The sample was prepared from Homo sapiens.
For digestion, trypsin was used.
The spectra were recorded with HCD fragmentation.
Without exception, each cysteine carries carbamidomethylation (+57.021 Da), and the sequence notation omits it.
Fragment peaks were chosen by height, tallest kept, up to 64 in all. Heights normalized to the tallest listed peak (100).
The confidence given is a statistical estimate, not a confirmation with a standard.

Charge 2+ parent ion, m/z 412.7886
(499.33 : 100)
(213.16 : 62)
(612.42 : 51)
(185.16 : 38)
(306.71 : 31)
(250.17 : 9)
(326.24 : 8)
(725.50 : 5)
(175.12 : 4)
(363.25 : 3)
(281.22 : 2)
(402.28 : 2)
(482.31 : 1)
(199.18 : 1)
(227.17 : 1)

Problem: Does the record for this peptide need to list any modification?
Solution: No.

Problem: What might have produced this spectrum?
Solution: VIIPVKR
P(correct): 99%

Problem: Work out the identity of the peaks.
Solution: 175.12: y1, 402.28: y3, 499.33: y4, 250.17: y4++, 612.42: y5, 306.71: y5++, 725.50: y6, 363.25: y6++, 213.16: b2, 326.24: b3, 482.31: y4-NH3, 185.16: a2, 199.18: internal II-CO, 227.17: internal II

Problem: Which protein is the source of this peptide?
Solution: Receptor-type tyrosine-protein phosphatase alpha (PTPRA, P18433), residues 575 to 581.

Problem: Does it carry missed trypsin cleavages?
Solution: 1: after K6.

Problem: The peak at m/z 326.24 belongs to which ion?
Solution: The signal at m/z 326.24 is annotated b3: the first 3 residues (VII), charge 1+.